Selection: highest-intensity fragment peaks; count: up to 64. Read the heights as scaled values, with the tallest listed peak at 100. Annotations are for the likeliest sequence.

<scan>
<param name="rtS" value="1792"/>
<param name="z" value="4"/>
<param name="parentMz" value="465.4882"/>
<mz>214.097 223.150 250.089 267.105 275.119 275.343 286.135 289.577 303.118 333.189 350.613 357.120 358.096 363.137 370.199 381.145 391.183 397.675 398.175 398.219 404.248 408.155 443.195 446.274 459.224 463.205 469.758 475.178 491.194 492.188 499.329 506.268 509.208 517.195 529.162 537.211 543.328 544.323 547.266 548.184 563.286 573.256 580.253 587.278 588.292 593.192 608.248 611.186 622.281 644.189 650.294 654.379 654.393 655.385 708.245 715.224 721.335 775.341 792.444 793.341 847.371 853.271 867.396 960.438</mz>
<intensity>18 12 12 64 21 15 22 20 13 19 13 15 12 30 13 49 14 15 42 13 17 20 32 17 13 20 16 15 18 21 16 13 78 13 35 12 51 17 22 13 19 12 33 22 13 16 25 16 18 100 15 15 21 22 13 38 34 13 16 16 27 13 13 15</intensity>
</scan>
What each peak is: 404.248 y4, 654.393 y6, 469.758 y8^2, 267.105 b2, 381.145 b3, 509.208 b4, 622.281 b5, 499.329 y5-H2O, 363.137 b3-H2O, 491.194 b4-H2O, 492.188 b4-NH3
Peptide: EHNQLLADFHHIGSIK
Assignment confidence: 90%
Mods: none | Calculated monoisotopic mass: 1857.9486 Da | Bond coverage: 7 of 15 | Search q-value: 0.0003 | Measured neutral mass: 1857.924 Da

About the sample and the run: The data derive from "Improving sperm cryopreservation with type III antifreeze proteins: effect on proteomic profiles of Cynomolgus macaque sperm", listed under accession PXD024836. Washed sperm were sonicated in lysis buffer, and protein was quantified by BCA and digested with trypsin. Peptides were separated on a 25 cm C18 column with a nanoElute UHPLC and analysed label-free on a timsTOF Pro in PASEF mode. Recorded for this sample: organism: Macaca fascicularis; material: sperm. The peptides come from proteins digested with trypsin. Spectrometer: timsTOF Pro.